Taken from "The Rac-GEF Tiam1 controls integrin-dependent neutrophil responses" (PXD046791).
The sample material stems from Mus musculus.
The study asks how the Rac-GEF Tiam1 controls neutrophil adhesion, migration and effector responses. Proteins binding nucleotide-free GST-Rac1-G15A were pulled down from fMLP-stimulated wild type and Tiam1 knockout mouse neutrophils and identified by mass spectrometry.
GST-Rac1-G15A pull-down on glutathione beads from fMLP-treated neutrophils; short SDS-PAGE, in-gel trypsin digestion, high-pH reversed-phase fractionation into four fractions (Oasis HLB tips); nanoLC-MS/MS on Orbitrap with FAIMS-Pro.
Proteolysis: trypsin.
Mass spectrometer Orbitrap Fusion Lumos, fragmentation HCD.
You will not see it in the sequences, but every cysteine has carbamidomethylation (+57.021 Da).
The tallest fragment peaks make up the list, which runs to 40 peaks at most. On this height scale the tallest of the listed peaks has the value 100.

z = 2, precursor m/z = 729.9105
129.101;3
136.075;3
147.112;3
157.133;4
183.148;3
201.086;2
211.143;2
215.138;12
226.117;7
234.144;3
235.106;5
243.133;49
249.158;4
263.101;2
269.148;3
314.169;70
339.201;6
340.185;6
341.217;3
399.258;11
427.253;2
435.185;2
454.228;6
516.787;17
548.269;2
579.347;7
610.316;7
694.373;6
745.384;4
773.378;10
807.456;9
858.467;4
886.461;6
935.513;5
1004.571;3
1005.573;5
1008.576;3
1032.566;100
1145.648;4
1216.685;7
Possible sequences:
1. IEAIPQIDK[+27.9949]YLK 85%
Mods: formylation on K9 | Chemical formula: C68H111N15O20 | Calculated mass: 1457.8130 Da | Mass error: -4.5 ppm | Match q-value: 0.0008 | Source protein: Glutathione S-transferase class-mu 26 kDa isozyme (P08515) | Location: 183-194 | Species: Schistosoma japonicum | Residues the ladder does not order: I1-E2, K9-L11
Explained peaks:
- y1 +K, 147.11
- y4 +K[+27.9949]YL, 579.35
- y5 +D, 694.37
- y6 +I, 807.46
- y7 +Q, 935.51
- y8 +P, 1032.57
- y8++, 516.79
- y9 +I, 1145.65
- y10 +A, 1216.69
- b2 +IE, 243.13
- b3 +A, 314.17
- b4 +I, 427.25
- y1-H2O, 129.10
- a2, 215.14
- a4, 399.26
- internal IP-CO, 183.15
- internal EA, 201.09
- internal IP, 211.14
- internal PQ, 226.12
- internal IPQ, 339.20
- internal DK[+27.9949]Y, 435.19
- internal PQID, 454.23
- internal IDK[+27.9949]Y, 548.27
- internal PQIDK[+27.9949], 610.32
- internal PQIDK[+27.9949]Y, 773.38
- imm Y, 136.08